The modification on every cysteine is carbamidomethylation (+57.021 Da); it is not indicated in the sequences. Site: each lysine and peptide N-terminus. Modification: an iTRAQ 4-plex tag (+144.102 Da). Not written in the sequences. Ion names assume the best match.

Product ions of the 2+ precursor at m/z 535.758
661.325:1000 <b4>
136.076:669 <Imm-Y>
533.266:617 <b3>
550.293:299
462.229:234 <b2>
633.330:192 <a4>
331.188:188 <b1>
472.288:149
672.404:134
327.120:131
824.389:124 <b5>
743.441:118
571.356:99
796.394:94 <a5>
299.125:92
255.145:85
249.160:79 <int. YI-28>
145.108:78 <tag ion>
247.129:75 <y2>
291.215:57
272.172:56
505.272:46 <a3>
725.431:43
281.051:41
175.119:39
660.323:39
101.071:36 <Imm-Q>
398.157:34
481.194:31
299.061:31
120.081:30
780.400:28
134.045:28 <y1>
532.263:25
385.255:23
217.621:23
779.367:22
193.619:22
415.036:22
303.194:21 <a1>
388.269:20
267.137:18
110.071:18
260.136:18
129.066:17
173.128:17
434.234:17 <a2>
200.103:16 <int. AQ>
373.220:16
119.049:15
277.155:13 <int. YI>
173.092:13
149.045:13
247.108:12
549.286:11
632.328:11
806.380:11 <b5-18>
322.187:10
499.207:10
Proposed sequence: WMAQYID (confident)
Modified residues: only the fixed ones; Molecular formula: C47[13C]3H71N10[15N]O13S; Theoretical neutral mass: 1069.5025 Da; Share of listed intensity explained: 65%; Bond coverage: 6 of 6; Protein match: Small COPII coat GTPase SAR1B (Sar1b, Q9CQC9); Residues: 192-198; Precursor neutral mass: 1069.501 Da

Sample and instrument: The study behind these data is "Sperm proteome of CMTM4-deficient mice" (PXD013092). The sample was sourced from Mus musculus. Conditions of this sample: material: sperm; itraq mix: Cmtm4 knockout and wild type. Protease for the digest: trypsin. Data acquired on Q Exactive.